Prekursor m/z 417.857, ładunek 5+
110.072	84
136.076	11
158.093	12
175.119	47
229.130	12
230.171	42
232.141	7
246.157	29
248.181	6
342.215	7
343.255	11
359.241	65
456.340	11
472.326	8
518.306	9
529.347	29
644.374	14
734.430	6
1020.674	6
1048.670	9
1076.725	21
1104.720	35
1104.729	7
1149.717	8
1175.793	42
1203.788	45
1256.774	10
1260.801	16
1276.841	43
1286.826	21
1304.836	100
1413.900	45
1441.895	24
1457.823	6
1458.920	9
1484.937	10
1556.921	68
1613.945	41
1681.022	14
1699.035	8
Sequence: [+229.1629]-K[+229.1629]C[+57.0215]K[+229.1629]VTHDGILAR, 0.99
Modifications: a TMT 6/10/11-plex tag on the N-terminus, a TMT 6/10/11-plex tag on K1, carbamidomethylation on C2 and a TMT 6/10/11-plex tag on K3
Cleavages seen: 9 of 11
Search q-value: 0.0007
Protein's organism: Homo sapiens
Precursor neutral mass: 2084.249 Da
Explained peaks:
  110.072 imm H
  158.093 y1-NH3
  175.119 y1
  229.130 y2-NH3
  230.171 tag ion
  246.157 y2
  342.215 y3-NH3
  359.241 y3
  472.326 y4
  529.347 y5
  644.374 y6
  1076.725 a3
  1104.720 b3
  1175.793 a4
  1203.788 b4
  1276.841 a5
  1286.826 b5-H2O
  1304.836 b5
  1413.900 a6
  1441.895 b6
  1556.921 b7
  1613.945 b8

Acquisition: The sample was obtained from Homo sapiens. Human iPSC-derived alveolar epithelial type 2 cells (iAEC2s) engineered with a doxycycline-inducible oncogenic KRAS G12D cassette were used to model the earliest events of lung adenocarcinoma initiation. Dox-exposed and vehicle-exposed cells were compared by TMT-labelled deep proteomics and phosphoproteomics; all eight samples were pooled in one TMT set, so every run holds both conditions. Recorded for this sample: strain: iPSC line with NKX2-1 GFP and SFTPC tdTomato reporters; material: iPSC-derived alveolar epithelial type 2 cells; genotype: doxycycline-inducible KRAS G12D in AAVS1; extract: whole proteome; tmt mix: doxycycline vs vehicle. Digestion was done with trypsin. Recorded on Q Exactive HF-X. The software merged each recognised isotope cluster into one peak at charge 1.